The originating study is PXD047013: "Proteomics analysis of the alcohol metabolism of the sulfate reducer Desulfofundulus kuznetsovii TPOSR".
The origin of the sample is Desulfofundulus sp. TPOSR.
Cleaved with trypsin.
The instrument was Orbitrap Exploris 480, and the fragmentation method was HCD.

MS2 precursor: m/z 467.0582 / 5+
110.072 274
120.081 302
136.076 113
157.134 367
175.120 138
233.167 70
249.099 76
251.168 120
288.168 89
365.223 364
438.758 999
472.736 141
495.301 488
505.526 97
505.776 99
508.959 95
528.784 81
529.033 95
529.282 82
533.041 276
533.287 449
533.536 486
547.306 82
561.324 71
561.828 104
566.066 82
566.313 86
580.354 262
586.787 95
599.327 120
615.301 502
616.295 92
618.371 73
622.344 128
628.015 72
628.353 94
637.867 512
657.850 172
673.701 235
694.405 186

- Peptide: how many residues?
  Length: 20 residues.

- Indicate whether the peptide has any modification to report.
  None.

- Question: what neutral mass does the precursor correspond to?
  Taking the proton mass 1.00728 off the m/z and then multiplying by 5 gives 2330.255 Da.

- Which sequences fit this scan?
  #1 ALQHEIDHLDGILFIDRAVR (99%)

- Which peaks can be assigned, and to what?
  imm(H) at 110.072, imm(F) at 120.081, a2 at 157.134, y1 at 175.120, y4++ at 251.168, y6++ at 365.223, y7++ at 438.758, b8++ at 472.736, y8++ at 495.301, y13+++ at 508.959, b9++ at 529.282, y14+++ at 547.306, y10++ at 580.354, b10++ at 586.787, y5-NH3 at 599.327, b11++ at 615.301, y16+++ at 628.015, y16+++ isotope at 628.353, y11++ at 637.867, y17+++ at 673.701, y12++ at 694.405